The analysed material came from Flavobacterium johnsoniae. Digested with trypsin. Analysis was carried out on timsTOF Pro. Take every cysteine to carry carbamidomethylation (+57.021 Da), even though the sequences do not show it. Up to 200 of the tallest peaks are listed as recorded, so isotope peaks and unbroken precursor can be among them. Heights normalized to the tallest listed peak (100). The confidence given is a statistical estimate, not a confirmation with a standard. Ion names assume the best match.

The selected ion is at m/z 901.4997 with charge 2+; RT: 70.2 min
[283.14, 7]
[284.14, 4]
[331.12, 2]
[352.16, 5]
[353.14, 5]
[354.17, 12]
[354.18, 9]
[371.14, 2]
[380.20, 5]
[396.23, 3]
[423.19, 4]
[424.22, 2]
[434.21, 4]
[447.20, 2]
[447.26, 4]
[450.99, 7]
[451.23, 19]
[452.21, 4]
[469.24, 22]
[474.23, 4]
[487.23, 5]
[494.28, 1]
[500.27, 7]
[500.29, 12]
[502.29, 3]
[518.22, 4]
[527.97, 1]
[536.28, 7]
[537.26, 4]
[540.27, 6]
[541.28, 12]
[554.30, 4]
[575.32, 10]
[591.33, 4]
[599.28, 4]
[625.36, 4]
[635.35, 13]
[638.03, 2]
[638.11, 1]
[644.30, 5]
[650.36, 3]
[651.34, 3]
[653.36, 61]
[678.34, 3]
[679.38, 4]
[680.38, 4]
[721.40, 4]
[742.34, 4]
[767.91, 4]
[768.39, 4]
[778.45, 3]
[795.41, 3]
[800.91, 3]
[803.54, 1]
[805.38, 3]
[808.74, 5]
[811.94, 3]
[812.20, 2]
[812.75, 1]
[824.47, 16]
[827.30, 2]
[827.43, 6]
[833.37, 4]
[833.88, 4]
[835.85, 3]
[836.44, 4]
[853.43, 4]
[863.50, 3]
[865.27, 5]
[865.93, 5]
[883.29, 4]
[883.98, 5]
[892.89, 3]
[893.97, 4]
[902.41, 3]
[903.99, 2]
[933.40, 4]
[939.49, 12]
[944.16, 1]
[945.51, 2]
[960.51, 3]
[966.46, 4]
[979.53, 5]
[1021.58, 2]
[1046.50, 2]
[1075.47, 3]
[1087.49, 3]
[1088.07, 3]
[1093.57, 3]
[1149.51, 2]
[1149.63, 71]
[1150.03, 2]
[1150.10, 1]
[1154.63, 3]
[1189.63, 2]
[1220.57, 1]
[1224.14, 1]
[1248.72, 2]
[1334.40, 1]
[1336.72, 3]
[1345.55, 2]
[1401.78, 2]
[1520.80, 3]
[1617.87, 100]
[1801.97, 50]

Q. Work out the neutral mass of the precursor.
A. Neutral mass: 1800.985 Da; formula: (m/z − 1.00728) × 2.

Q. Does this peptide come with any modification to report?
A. No, nothing to report.

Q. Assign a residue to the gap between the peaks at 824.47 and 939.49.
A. The match is aspartate (D): gap 115.02, residue mass 115.03.

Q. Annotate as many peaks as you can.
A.
ion	m/z
y4	500.29
y7	824.47
y8	939.49
y10	1149.63
y10(2+)	575.32
y11	1248.72
y14	1520.80
y15	1617.87
b4	396.23
b6	554.30
b7	653.36
b9	863.50
b12	1189.63
b15(2+)	778.45
y15-17(2+)	800.91
b6-18	536.28
b6-17	537.26
b7-18	635.35
b10-18	960.51
int PNASV	469.24
int PIDPNL	650.36

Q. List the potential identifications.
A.
- AIPNASVPIDPNLPRVE | 0.99

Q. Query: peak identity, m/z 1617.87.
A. The signal at m/z 1617.87 is annotated y15: the last 15 residues (PNASVPIDPNLPRVE), charge 1+.

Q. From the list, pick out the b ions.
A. b4, b6, b7, b9, b12 and b15.

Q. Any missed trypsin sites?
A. Count: 1. Location: after R15.